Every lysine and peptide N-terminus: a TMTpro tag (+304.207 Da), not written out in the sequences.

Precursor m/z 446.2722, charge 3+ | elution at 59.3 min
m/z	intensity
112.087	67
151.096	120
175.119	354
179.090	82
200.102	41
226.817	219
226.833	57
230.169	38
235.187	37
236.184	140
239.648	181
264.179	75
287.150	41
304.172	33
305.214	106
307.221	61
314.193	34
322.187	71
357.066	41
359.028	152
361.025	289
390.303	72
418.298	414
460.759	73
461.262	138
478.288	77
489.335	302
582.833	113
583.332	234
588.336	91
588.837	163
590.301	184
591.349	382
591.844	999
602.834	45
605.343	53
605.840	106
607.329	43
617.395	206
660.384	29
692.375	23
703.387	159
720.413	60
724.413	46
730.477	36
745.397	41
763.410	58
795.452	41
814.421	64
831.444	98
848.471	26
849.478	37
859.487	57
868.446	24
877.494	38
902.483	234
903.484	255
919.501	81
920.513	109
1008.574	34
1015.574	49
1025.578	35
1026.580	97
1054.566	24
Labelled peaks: 175.119 = y1, 478.288 = y3, 239.648 = y3++, 607.329 = y4, 304.172 = y4++, 720.413 = y5, 848.471 = y6, 919.501 = y7, 418.298 = b1, 489.335 = b2, 617.395 = b3, 730.477 = b4, 314.193 = y2-NH3, 461.262 = y3-NH3, 590.301 = y4-NH3, 703.387 = y5-NH3, 831.444 = y6-NH3, 902.483 = y7-NH3, 390.303 = a1, 112.087 = immonium R-NH3, 305.214 = intact tag, 903.484 = y7-NH3 13C
Leading candidate: LAQLEFRR
Confidence: secure
Mods: only the fixed ones
Monoisotopic mass: 1335.7948 Da
Precursor error: +0.0 ppm
Bonds covered: 6 of 7
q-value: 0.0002
Order taken from the database: F6-R7

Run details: Peptides were produced with trypsin as the protease. The mass spectrometer used for acquisition was Orbitrap Fusion Lumos.